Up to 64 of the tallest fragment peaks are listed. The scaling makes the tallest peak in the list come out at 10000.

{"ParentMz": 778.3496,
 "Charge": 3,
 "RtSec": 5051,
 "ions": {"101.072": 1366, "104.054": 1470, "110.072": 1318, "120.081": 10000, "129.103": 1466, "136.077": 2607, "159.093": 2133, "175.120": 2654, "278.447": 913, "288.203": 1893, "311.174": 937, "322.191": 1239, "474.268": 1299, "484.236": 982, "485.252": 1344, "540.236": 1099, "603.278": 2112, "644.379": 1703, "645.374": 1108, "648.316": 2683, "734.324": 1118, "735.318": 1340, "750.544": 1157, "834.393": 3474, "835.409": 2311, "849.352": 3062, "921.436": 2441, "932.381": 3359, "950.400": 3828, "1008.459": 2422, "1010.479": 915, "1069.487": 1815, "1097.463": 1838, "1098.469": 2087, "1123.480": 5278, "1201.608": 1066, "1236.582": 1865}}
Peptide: RETDTMDTFIDSSWYYFR, probability 99%
Monoisotopic mass: 2332.0106 Da | Bond coverage: 13 of 17 | Protein match: Leucine--tRNA ligase, mitochondrial (NAM2, P11325) | Location: 512-529 | Neutral mass: 2332.027 Da | Order not fixed by the main ion series: R1-T5
Fragment ions: imm M = 104.054, imm F = 120.081, imm Y = 136.077, imm W = 159.093, y1 = 175.120, y2 = 322.191, y3 = 485.252, b9-H2O^2 = 540.236, b5 = 603.278, y4 = 648.316, b6 = 734.324, y5 = 834.393, b7 = 849.352, y6 = 921.436, b8-H2O = 932.381, b8 = 950.400, y7 = 1008.459, b9 = 1097.463, b9 13C = 1098.469, y8 = 1123.480, y9 = 1236.582

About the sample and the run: The analysed material came from Saccharomyces cerevisiae. Percoll-gradient purified mitochondria from YPGlyA-grown cells, guanidine lysis, acetone precipitation, tryptic digestion; Evosep One with Orbitrap Exploris 480, DDA positive mode; searches include phosphoadenosine (HKSTY) and phosphorylation variable modifications. Proteolysis was carried out with trypsin. MS/MS fragmentation: HCD.